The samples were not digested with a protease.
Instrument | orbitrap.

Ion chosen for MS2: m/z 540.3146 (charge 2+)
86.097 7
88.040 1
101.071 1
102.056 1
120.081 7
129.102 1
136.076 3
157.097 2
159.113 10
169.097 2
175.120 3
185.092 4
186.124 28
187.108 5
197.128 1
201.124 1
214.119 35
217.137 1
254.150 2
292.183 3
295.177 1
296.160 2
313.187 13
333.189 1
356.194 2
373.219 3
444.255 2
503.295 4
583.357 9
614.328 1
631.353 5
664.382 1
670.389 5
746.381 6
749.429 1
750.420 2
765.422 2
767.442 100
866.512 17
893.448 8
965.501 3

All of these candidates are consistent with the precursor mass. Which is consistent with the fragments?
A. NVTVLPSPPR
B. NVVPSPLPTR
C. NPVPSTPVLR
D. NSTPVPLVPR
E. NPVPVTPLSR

Option B.

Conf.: 0.99
Interpreted peaks:
86.097  imm(L/I)
157.097  PS-CO internal
175.120  y1
185.092  PS internal
186.124  a2
197.128  VP internal
214.119  b2
292.183  y5^2
295.177  b3-H2O
296.160  b3-NH3
313.187  b3
356.194  y3-NH3
373.219  y3
583.357  y5
670.389  y6
749.429  y7-H2O
750.420  y7-NH3
767.442  y7
866.512  y8